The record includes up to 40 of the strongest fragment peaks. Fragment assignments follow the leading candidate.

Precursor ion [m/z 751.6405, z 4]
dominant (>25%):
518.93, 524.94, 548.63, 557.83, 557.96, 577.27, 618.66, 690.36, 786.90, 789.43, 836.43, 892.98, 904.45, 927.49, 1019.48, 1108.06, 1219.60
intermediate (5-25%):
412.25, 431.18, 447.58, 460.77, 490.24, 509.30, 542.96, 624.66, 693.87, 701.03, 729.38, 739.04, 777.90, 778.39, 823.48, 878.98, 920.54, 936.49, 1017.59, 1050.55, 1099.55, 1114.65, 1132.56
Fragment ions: 490.24: y3 +WER | 577.27: y4 +S | 690.36: y5 +I | 789.43: y6 +V | 904.45: y7 +D | 1019.48: y8 +D | 1132.56: y9 +L | 1219.60: y10 +S | 693.87: b13^2+ | 729.38: b14^2+ +A | 786.90: b15^2+ +D | 524.94: b15^3+ | 836.43: b16^2+ +V | 557.96: b16^3+ | 892.98: b17^2+ +I | 936.49: b18^2+ +S | 624.66: b18^3+ | 1050.55: b20^2+ +LD | 1108.06: b21^2+ +D | 739.04: b21^3+ | 777.90: b15-18^2+ | 778.39: b15-17^2+ | 927.49: b18-18^2+ | 1099.55: b21-17^2+ | 431.18: internal SLDD
Rank 1: EAAARPEGLRPTHADVISLDDVISWER, 90%
Molecular formula: C130H207N39O43
Error: +4.0 ppm
Backbone bonds with an ion: 12 of 26
Protein: Juvenile hormone binding protein (Q94607)
Neutral mass: 3002.533 Da

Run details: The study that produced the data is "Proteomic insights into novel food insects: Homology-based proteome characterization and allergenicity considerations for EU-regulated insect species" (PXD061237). Recorded for this sample: material: dried whole insect powder. Proteolysis was carried out with trypsin. Tandem mass spectra were obtained on Q Exactive HF.